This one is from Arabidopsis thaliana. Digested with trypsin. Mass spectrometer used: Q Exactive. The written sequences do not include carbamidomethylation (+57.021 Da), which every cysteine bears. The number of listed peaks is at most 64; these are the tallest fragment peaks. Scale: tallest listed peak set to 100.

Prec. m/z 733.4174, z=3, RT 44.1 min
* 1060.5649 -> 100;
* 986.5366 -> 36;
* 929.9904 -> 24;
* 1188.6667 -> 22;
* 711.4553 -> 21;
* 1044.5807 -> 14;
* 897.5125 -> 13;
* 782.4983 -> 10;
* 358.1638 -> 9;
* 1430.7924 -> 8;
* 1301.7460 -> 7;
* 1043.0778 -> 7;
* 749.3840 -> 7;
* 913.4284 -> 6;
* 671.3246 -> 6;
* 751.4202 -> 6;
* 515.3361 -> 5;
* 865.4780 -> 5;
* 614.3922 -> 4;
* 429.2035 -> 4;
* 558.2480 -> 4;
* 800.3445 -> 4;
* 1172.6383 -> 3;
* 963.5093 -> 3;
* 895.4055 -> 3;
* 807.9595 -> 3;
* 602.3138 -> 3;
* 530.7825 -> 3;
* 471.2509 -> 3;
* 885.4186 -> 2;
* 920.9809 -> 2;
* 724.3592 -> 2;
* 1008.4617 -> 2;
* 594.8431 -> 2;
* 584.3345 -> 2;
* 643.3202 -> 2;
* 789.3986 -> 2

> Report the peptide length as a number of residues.
The peptide has 19 residues.

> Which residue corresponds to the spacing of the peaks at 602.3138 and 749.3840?
Observed difference: 147.0702. Matching residue: phenylalanine (F). Residue mass: 147.0684.

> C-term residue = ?
That is arginine (R).

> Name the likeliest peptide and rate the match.
LLIEDLAELKPTIFCAVPR
Posterior probability: 99%
Alternatives: none found

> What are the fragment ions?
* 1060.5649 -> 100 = y9;
* 986.5366 -> 36 = y17²⁺;
* 929.9904 -> 24 = y16²⁺;
* 1188.6667 -> 22 = y10;
* 711.4553 -> 21 = ?;
* 1044.5807 -> 14 = ?;
* 897.5125 -> 13 = b8;
* 782.4983 -> 10 = ?;
* 358.1638 -> 9 = int. IED;
* 1430.7924 -> 8 = y12;
* 1301.7460 -> 7 = y11;
* 1043.0778 -> 7 = y18²⁺;
* 749.3840 -> 7 = y6;
* 913.4284 -> 6 = ?;
* 671.3246 -> 6 = ?;
* 751.4202 -> 6 = y13²⁺;
* 515.3361 -> 5 = ?;
* 865.4780 -> 5 = y15²⁺;
* 614.3922 -> 4 = ?;
* 429.2035 -> 4 = int. EDLA;
* 558.2480 -> 4 = ?;
* 800.3445 -> 4 = ?;
* 1172.6383 -> 3 = ?;
* 963.5093 -> 3 = y8;
* 895.4055 -> 3 = ?;
* 807.9595 -> 3 = y14²⁺;
* 602.3138 -> 3 = y5;
* 530.7825 -> 3 = y9²⁺;
* 471.2509 -> 3 = int. LIED;
* 885.4186 -> 2 = ?;
* 920.9809 -> 2 = y16-H2O²⁺;
* 724.3592 -> 2 = ?;
* 1008.4617 -> 2 = ?;
* 594.8431 -> 2 = y10²⁺;
* 584.3345 -> 2 = b5;
* 643.3202 -> 2 = ?;
* 789.3986 -> 2 = ?
Further peaks fit a co-eluting peptide: ALGEAQDDILQFDAPVLINR (3+, m/z 733.39): y4 (515.3361), y6 (711.4553), y7 (782.4983), b8 (800.3445), b9 (913.4284)